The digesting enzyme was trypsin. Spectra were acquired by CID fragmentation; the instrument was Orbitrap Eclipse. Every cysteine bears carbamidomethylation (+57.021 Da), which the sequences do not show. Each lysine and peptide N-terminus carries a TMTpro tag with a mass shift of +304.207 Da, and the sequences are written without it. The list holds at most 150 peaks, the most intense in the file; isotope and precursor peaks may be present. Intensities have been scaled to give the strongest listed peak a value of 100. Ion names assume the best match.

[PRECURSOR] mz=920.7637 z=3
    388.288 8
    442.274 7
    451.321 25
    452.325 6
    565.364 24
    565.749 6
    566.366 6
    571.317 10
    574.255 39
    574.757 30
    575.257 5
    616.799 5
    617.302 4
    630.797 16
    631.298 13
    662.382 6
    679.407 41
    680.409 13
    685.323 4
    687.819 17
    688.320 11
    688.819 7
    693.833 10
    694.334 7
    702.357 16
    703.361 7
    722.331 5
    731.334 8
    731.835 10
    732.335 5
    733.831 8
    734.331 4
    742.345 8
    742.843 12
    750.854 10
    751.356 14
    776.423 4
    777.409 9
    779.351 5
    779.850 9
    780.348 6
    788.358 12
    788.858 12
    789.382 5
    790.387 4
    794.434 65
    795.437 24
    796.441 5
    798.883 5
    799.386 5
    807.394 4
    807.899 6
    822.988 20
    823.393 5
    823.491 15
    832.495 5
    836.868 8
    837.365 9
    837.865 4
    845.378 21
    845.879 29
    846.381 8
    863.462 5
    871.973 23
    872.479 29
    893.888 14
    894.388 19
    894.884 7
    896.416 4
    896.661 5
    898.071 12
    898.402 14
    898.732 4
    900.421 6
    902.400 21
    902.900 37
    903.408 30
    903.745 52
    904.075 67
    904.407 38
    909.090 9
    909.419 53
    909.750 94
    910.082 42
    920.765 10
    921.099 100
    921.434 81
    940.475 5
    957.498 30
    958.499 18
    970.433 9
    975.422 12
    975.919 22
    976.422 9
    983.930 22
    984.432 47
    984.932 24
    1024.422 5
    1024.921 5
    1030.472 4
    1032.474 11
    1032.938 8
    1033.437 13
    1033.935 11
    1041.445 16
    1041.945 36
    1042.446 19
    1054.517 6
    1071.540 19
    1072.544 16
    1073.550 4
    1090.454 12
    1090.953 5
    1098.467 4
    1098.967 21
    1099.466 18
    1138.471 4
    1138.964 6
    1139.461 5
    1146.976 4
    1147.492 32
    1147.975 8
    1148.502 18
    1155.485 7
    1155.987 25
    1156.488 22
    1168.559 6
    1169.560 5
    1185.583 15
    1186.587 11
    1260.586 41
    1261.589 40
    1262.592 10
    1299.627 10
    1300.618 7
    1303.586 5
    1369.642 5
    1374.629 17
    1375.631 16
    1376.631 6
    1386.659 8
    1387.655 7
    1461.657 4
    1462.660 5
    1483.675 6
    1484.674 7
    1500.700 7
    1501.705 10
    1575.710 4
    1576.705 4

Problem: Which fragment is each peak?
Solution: {"451.32": "y1 +K", "565.36": "y2 +N", "679.41": "y3 +N", "794.43": "y4 +D", "957.50": "y5 +Y", "1071.54": "y6 +N", "1185.58": "y7 +N", "1299.63": "y8 +N", "1386.66": "y9 +S", "693.83": "y9++", "1500.70": "y10 +N", "750.85": "y10++", "807.39": "y11++ +I", "442.27": "b1 +H", "571.32": "b2 +E", "702.36": "b3 +M", "1032.47": "b6 +SEN", "1147.49": "b7 +D", "574.26": "b7++", "1260.59": "b8 +I", "630.80": "b8++", "1374.63": "b9 +N", "687.82": "b9++", "1461.66": "b10 +S", "731.33": "b10++", "1575.71": "b11 +N", "788.36": "b11++", "845.38": "b12++ +N", "902.40": "b13++ +N", "983.93": "b14++ +Y", "1041.45": "b15++ +D", "1098.47": "b16++ +N", "1155.49": "b17++ +N", "662.38": "y3-NH3", "776.42": "y4-H2O", "777.41": "y4-NH3", "940.48": "y5-NH3", "1054.52": "y6-NH3", "1168.56": "y7-NH3", "1369.64": "y9-NH3", "685.32": "y9-NH3++", "1483.68": "y10-NH3", "742.35": "y10-NH3++", "798.88": "y11-NH3++", "900.42": "b5-H2O", "722.33": "b10-H2O++", "779.35": "b11-H2O++", "779.85": "b11-NH3++", "836.87": "b12-NH3++", "893.89": "b13-NH3++", "975.42": "b14-NH3++", "1032.94": "b15-NH3++", "1146.98": "b17-NH3++", "920.77": "p+++", "452.33": "y1 13C", "566.37": "y2 13C", "574.76": "b7++ 13C", "575.26": "b7++ 13C2", "631.30": "b8++ 13C", "680.41": "y3 13C", "688.32": "b9++ 13C", "688.82": "b9++ 13C2", "694.33": "y9++ 13C", "703.36": "b3 13C", "731.84": "b10++ 13C", "732.34": "b10++ 13C2", "742.84": "y10-NH3++ 13C", "751.36": "y10++ 13C", "780.35": "b11-NH3++ 13C", "788.86": "b11++ 13C", "795.44": "y4 13C", "796.44": "y4 13C2", "799.39": "y11-NH3++ 13C", "807.90": "y11++ 13C", "837.37": "b12-NH3++ 13C", "837.87": "b12-NH3++ 13C2", "845.88": "b12++ 13C", "846.38": "b12++ 13C2", "894.39": "b13-NH3++ 13C", "894.88": "b13-NH3++ 13C2", "902.90": "b13++ 13C", "903.41": "b13++ 13C2", "958.50": "y5 13C", "975.92": "b14-NH3++ 13C", "976.42": "b14-NH3++ 13C2", "984.43": "b14++ 13C", "984.93": "b14++ 13C2", "1033.44": "b15-NH3++ 13C", "1033.94": "b15-NH3++ 13C2", "1041.95": "b15++ 13C", "1042.45": "b15++ 13C2", "1072.54": "y6 13C", "1073.55": "y6 13C2", "1148.50": "b7 13C", "1169.56": "y7-NH3 13C", "1186.59": "y7 13C", "1261.59": "b8 13C", "1262.59": "b8 13C2", "1375.63": "b9 13C", "1376.63": "b9 13C2", "1387.66": "y9 13C", "1462.66": "b10 13C", "1484.67": "y10-NH3 13C", "1501.71": "y10 13C", "1576.71": "b11 13C"}

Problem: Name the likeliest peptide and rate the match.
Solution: HEMSENDINSNNNYDNNK - 0.99

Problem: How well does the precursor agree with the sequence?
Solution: The calculated m/z is 920.7640, so the error is -0.3 ppm.

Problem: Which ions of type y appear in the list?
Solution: y1, y2, y3, y4, y5, y6, y7, y8, y9, y10 and y11.

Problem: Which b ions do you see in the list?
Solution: b1, b2, b3, b6, b7, b8, b9, b10, b11, b12, b13, b14, b15, b16 and b17.